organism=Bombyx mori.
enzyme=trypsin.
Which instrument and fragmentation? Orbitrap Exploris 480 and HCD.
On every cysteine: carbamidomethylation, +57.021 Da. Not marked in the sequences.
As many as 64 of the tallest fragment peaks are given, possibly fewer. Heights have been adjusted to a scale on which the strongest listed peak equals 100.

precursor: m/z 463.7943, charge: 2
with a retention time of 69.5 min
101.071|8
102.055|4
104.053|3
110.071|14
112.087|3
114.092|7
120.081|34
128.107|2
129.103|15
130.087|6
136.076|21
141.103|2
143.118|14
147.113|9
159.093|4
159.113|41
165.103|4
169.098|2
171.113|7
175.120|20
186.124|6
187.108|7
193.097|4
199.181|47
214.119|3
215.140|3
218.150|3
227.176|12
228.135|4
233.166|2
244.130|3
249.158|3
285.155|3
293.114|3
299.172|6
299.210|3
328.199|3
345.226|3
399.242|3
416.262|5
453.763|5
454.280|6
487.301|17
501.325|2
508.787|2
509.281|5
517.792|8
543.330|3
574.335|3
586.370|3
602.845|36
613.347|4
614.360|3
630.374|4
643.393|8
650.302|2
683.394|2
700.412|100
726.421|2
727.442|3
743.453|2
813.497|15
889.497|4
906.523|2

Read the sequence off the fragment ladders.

Taking the precursor at m/z 463.7943 with its charge of 2+, we get a neutral mass of 925.574 Da.

y ions, from the C-terminus, starting at water plus a proton (19.018):
y1 175.120: +156.102 = R
y3 345.226: +170.106 = a gap (could be A + V, or G + L/I, in either order)
y4 416.262: +71.036 = A
y5 487.301: +71.039 = A
y6 586.370: +99.069 = V
y7 643.393: +57.023 = G
y8 700.412: +57.019 = G
y9 813.497: +113.085 = L/I
The gap from the last y ion to the whole peptide (MH+) is 113.08, which corresponds to L/I

Result: LLGGVAA{170.106}R, incomplete where a mass is shown. Leu and Ile weigh the same, so both are written L.

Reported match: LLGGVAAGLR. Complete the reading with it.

170.106 Da is GL, whose residues add up to 170.106.
Peptide mass: 925.571 Da (calculated).

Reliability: near certain
Assignments: 700.412 [y8+], 199.181 [a2+], 175.120 [y1+], 487.301 [y5+], 813.497 [y9+], 143.118 [int(LG-CO)], 227.176 [b2+], 643.393 [y7+], 171.113 [int(LG)], 299.172 [int(GVAA)], 416.262 [y4+], 228.135 [int(LGG)], 345.226 [y3+], 328.199 [y3-NH3+], 586.370 [y6+], 285.155 [int(GGVA)], 112.087 [imm. R-NH3], 214.119 [int(GGV)]